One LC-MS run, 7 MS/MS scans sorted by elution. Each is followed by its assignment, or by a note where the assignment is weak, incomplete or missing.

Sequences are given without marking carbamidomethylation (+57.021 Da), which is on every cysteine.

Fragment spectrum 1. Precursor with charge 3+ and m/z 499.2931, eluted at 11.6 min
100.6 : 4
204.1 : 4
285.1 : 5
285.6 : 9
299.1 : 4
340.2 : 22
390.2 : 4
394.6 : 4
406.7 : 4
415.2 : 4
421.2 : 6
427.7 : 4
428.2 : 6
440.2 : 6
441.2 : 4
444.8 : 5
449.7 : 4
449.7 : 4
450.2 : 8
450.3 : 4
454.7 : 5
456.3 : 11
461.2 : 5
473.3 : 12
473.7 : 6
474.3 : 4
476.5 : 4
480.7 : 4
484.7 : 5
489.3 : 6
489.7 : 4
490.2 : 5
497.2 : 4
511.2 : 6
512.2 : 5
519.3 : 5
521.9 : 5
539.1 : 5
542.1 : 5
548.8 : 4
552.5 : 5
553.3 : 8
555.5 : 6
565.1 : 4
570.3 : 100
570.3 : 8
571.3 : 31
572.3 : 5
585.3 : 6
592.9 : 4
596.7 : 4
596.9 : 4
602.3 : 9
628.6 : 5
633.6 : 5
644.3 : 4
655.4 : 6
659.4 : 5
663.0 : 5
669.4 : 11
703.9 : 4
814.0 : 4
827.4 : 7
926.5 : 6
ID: KEVVEK[GG]VPAVQR
Confidence: very likely
Modifications: a diglycine remnant of ubiquitin on K6
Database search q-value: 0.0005
What each peak is: 285.6 y5^2 | 340.2 b3-17 | 456.3 b4 or y7^2 | 473.3 y4 | 553.3 y5-17 | 570.3 y5 | 585.3 b5 | 669.4 y6 | 827.4 b6 | 926.5 b7

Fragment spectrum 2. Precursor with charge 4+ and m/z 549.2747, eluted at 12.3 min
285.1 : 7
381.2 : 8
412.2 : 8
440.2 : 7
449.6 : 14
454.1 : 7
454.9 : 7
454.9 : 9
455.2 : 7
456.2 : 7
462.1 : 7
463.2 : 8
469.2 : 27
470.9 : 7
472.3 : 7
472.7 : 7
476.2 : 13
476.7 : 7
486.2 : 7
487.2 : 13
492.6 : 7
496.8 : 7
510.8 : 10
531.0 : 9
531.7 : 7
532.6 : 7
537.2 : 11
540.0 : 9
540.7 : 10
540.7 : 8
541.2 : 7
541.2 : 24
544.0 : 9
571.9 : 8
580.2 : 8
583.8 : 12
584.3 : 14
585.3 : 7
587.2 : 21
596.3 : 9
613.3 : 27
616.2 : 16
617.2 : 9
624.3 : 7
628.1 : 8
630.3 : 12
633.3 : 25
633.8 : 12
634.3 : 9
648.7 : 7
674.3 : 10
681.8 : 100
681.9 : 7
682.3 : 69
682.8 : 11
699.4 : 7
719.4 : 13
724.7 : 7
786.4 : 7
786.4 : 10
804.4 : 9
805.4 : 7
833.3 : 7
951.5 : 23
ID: DLTQESSAPVNTPHSAAK[GG]AR
Confidence: very likely
Modifications: a diglycine remnant of ubiquitin on K18
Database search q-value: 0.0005
What each peak is: 440.2 b4-18 | 476.2 y8^2 | 541.2 y4-18 | 571.9 b11^2 | 584.3 y10^2 | 587.2 b5 | 613.3 y5-17 or b12-18^2 | 630.3 y5 | 633.3 y11^2 | 674.3 b6 | 681.8 y12^2 | 699.4 y6-18 | 804.4 y15^2 or a8 | 951.5 y8

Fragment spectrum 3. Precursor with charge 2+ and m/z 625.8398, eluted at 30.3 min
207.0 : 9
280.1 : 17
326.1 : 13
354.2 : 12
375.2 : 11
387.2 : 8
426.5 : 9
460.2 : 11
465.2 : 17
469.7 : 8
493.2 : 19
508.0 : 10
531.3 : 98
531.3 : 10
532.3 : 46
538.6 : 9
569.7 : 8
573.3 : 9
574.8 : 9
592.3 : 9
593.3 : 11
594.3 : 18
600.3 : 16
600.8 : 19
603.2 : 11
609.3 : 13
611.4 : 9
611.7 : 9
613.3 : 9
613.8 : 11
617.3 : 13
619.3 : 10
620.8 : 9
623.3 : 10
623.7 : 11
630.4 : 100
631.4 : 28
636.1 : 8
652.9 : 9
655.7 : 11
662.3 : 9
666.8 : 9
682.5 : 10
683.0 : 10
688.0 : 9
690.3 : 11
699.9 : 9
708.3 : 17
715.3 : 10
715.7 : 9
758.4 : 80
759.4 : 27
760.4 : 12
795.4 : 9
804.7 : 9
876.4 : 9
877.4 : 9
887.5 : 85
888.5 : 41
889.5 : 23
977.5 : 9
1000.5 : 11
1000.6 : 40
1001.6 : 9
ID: YSIEQVGVTVR
Confidence: near certain
Modifications: none
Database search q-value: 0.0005
What each peak is: 375.2 y3 | 465.2 a4 | 493.2 b4 | 531.3 y5 | 603.2 b5-18 | 630.4 y6 | 631.4 y6 isotope | 758.4 y7 | 759.4 y7 isotope | 876.4 b8 | 887.5 y8 | 888.5 y8 isotope | 977.5 b9 | 1000.6 y9 | 1001.6 y9 isotope

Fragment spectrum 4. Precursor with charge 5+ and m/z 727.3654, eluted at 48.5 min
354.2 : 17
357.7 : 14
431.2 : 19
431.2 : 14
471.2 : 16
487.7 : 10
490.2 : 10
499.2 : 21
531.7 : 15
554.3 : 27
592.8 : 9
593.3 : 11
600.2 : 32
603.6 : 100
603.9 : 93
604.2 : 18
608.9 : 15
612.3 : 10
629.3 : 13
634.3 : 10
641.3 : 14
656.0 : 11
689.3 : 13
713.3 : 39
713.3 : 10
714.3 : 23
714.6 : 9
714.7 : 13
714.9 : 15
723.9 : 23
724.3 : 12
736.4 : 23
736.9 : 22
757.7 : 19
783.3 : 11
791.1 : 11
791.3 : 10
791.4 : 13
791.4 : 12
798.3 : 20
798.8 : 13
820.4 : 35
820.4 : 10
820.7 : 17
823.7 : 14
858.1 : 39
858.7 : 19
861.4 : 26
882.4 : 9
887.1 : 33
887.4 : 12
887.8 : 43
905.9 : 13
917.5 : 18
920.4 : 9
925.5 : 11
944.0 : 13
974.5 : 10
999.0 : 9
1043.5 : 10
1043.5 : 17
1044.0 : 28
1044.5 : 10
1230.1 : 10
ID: VQRAVCM[Oxidation]ISNSTAIAEVFARIDHKFDLM[Oxidation]YSK
Confidence: very likely
Modifications: oxidation on M7 and oxidation on M28
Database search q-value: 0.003
What each peak is: 357.7 b6^2 | 431.2 b7^2 | 487.7 b8^2 | 554.3 b5 | 723.9 precursor-18^5 | 791.3 y20^3 | 820.4 y21^3 or y13^2 | 858.1 y22^3 | 861.4 b7 | 887.1 y23^3 | 974.5 b8 | 1043.5 y17^2 or b9-18

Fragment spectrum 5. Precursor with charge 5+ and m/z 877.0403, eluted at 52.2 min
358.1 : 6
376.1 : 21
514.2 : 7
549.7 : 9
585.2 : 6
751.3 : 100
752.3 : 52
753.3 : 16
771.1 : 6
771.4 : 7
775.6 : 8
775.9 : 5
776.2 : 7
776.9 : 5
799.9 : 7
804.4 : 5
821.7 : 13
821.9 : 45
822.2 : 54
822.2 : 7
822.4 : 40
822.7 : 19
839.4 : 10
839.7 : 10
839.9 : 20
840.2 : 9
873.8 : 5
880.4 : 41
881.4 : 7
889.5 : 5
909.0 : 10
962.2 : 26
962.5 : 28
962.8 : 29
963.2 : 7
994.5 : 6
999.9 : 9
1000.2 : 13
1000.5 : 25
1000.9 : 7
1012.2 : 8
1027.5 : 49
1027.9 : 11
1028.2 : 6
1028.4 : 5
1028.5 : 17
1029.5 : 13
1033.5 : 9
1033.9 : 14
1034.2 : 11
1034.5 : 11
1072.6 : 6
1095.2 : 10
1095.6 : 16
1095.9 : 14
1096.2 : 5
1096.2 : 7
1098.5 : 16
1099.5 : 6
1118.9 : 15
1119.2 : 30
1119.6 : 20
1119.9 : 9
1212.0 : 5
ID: IHFVLSSYAPIISAEKAYHEQLSVAEITNAAFEPASM[Oxidation]MAK
Confidence: long shot
Next best: IHFVLSSYAPIISAEKAYHEQLSVAEITNAAFEPASMM[Oxidation]AK [long shot]
These differ only in where the modification sits.
What each peak is (top candidate): 376.1 y7^2 | 514.2 y9^2 | 585.2 y11^2 | 751.3 y7 | 752.3 y7 isotope | 880.4 y8 | 881.4 y8 isotope | 962.5 b26^3 | 1000.2 b27^3 | 1000.5 b9-18 | 1027.5 y9 | 1033.9 b28^3 | 1095.6 b30^3 | 1098.5 y10 | 1099.5 y10 isotope

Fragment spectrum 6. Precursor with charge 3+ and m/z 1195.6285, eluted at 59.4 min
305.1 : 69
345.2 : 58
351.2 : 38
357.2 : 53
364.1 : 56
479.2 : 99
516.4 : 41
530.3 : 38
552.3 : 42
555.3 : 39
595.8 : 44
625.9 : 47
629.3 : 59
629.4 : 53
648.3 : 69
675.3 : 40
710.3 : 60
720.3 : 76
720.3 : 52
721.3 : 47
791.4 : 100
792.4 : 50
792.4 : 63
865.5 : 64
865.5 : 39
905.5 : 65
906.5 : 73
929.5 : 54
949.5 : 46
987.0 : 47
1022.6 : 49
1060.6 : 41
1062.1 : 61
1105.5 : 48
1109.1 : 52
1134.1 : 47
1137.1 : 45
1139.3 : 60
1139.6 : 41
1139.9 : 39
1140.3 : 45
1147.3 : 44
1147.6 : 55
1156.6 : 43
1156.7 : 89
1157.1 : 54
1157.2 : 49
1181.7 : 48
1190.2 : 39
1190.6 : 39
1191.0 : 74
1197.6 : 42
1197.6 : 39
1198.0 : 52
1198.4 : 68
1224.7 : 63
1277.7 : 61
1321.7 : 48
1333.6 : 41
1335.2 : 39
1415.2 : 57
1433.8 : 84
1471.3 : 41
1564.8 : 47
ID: GIWYEAAQNAGIGVKEVAIFTAAYGVFEVARGVK
Confidence: very likely
Modifications: none
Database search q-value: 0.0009
What each peak is: 357.2 b3 | 530.3 y5 | 629.3 y6 | 720.3 b6 | 791.4 b7 | 792.4 b7 isotope | 905.5 y8 | 929.5 b18^2 | 949.5 y18^2 | 1139.3 y32^3 | 1156.6 y22^2 | 1224.7 y11 | 1333.6 y26^2

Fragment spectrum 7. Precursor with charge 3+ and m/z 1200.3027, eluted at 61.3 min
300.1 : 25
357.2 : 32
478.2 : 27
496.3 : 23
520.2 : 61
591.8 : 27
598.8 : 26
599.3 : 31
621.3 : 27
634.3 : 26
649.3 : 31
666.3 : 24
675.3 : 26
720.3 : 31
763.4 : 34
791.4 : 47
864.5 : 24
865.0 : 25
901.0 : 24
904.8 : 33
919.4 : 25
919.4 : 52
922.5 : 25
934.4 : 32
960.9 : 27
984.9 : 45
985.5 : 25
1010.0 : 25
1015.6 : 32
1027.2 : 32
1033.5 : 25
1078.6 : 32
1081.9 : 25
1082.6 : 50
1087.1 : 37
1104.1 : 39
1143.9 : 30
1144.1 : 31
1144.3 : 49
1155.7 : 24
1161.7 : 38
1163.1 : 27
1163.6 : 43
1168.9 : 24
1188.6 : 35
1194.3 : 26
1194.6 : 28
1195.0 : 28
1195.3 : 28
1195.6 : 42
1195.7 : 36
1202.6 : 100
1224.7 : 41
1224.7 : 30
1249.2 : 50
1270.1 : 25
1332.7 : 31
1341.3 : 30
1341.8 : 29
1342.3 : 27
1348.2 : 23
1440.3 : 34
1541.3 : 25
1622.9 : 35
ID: GIWYEAAQNAGIGLKEVAIFTAAYGVFEVARGVK
Confidence: very likely
Modifications: none
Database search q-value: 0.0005
What each peak is: 357.2 b3 | 520.2 b4 | 621.3 a5 | 649.3 b5 | 666.3 b13^2 | 720.3 b6 | 791.4 b7 | 865.0 y16^2 | 901.0 b17^2 | 919.4 b8 | 960.9 y28^3 | 1027.2 y30^3 | 1033.5 b9 | 1081.9 y31^3 | 1163.6 y22^2 | 1194.6 precursor-18^3 | 1224.7 y11 | 1270.1 b24^2 | 1348.2 b26^2 | 1440.3 y28^2

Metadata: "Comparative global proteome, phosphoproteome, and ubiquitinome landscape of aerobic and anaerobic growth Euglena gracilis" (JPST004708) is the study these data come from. The sample under study is from Euglena gracilis. Euglena gracilis cells were grown aerobically in nitrogen-free medium and then shifted to sealed, dark, non-shaken anaerobic incubation for 2 days, to study metabolic adaptation to anoxia. Global proteome, phosphoproteome and ubiquitome were profiled with three biological replicates per condition; these runs are the ubiquitinome (K-GG enriched) set. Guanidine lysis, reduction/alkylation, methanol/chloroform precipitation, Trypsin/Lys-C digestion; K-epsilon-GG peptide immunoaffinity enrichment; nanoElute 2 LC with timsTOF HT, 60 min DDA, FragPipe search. Sample details: strain: NIES-48; material: cells; treatment: anaerobic (sealed, dark, no shaking, 2 days); medium: nitrogen-free modified Cramer-Myers medium pH 3.5; extract: K-epsilon-GG ubiquitin remnant peptide enrichment; method: timsTOF HT, 60 min gradient, DDA. Proteins were subjected to digestion with trypsin. Fragment masses are of low resolution, good to about 0.5 m/z.